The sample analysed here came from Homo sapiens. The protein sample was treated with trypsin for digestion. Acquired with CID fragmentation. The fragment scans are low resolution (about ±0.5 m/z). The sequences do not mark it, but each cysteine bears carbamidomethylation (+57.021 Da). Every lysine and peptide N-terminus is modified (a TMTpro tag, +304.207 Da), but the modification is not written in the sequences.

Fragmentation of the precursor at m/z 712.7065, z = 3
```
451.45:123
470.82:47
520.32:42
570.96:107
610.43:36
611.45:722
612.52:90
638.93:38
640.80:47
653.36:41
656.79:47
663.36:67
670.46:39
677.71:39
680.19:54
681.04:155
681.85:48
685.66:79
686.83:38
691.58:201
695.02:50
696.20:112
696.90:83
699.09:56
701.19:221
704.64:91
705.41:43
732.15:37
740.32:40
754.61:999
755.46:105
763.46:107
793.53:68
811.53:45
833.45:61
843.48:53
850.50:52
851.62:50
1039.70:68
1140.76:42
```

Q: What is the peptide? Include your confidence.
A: ESTGNM[Oxidation]VTGQTVCK
How sure: 0.99

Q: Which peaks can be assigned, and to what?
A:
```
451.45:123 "y1"
470.82:47 "?"
520.32:42 "b7^2+"
570.96:107 "b8^2+"
610.43:36 "?"
611.45:722 "y2"
612.52:90 "y2 M+1"
638.93:38 "?"
640.80:47 "?"
653.36:41 "?"
656.79:47 "?"
663.36:67 "?"
670.46:39 "?"
677.71:39 "?"
680.19:54 "?"
681.04:155 "?"
681.85:48 "?"
685.66:79 "?"
686.83:38 "?"
691.58:201 "?"
695.02:50 "?"
696.20:112 "?"
696.90:83 "?"
699.09:56 "?"
701.19:221 "?"
704.64:91 "?"
705.41:43 "?"
732.15:37 "?"
740.32:40 "?"
754.61:999 "b12-18^2+"
755.46:105 "?"
763.46:107 "b12^2+"
793.53:68 "?"
811.53:45 "y4"
833.45:61 "?"
843.48:53 "?"
850.50:52 "?"
851.62:50 "?"
1039.70:68 "b7"
1140.76:42 "b8"
```